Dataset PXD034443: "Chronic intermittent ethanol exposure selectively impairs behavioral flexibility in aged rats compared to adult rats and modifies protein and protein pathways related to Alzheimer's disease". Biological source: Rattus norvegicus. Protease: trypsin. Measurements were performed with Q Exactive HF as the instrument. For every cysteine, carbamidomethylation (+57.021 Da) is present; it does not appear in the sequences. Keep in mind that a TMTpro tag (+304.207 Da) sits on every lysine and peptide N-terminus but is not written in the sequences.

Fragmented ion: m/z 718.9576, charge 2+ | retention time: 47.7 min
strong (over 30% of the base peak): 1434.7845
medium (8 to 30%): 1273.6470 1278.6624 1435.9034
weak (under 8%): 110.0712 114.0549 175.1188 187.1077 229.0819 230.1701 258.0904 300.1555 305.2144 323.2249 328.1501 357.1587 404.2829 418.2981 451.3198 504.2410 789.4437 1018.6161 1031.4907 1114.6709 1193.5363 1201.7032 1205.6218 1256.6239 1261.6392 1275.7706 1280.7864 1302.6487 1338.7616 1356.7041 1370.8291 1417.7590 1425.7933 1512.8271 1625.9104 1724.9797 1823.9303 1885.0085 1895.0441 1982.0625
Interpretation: LLQQQAK
Confidence: 85%
PTMs: only the fixed ones
Monoisotopic mass: 1435.9008 Da
Error: -0.1 ppm
Matched intensity: 2%
Bond coverage: 2 of 6
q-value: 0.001
Observed mass: 1435.901 Da
Residues the ladder does not order: L2-A6
Ions assigned: 305.21 is intact tag, 418.30 is b1, 451.32 is y1